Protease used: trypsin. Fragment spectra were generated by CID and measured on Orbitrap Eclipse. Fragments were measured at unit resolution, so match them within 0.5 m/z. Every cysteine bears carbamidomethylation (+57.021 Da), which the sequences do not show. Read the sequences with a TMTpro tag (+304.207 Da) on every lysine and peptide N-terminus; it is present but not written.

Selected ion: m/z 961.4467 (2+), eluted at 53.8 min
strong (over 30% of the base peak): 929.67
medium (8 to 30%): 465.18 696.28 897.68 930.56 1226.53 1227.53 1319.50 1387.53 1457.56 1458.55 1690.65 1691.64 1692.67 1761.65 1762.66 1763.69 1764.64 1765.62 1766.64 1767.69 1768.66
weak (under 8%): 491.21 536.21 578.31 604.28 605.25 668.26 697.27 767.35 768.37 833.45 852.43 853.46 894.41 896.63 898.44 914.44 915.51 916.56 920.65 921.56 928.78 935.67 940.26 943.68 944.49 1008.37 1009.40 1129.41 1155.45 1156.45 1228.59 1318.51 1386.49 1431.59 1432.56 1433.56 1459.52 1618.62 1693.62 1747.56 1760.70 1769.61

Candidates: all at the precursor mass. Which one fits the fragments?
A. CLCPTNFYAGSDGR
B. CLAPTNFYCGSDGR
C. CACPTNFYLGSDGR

C, CACPTNFYLGSDGR. How many b and y ions does each candidate match? 7 for A, 7 for B and 18 for C.

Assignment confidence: secure, 99%
Peaks accounted for:
465.18 b1+
491.21 y5+
536.21 b2+
604.28 y6+
668.26 a3+
696.28 b3+
697.27 b3+ 13C
767.35 y7+
768.37 y7+ 13C
894.41 b5+
914.44 y8+
1008.37 b6+
1129.41 y10+
1155.45 b7+
1156.45 b7+ 13C
1226.53 y11+
1318.51 b8+
1386.49 y12+
1431.59 b9+
1457.56 y13+
1690.65 b12+
1747.56 b13+